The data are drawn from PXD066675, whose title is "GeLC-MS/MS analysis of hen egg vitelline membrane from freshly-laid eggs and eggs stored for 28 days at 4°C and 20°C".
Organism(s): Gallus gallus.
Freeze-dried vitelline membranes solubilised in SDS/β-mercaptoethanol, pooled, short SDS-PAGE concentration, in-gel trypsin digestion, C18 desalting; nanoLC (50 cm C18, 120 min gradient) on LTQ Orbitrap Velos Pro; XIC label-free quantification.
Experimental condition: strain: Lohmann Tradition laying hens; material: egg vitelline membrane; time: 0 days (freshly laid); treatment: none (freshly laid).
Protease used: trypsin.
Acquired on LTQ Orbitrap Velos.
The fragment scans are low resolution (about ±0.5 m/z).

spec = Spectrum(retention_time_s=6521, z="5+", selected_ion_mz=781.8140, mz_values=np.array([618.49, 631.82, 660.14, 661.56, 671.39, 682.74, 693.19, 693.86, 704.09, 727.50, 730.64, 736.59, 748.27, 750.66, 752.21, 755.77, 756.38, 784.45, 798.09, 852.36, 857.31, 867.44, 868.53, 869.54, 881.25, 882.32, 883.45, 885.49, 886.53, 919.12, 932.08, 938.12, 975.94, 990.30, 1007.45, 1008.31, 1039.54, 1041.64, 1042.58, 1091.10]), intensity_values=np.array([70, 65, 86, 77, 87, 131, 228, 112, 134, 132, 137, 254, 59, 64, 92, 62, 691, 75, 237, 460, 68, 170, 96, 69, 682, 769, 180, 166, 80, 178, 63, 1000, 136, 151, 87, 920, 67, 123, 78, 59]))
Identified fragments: 618.49 y5, 882.32 y15++, 693.19 y18+++, 881.25 y23+++, 671.39 b7, 784.45 b8, 885.49 b9, 1008.31 b20++, 867.44 b9-H2O, 868.53 b9-H2O 13C, 886.53 b9 13C
Peptide: APDC[Carbamidomethyl]GGILTPLGLSYLAEVSKPHAEVVLRQDLMAQR
How sure: 0.60
Other possibilities: something unlisted (confidence 0.40)
Neutral mass: 3904.034 Da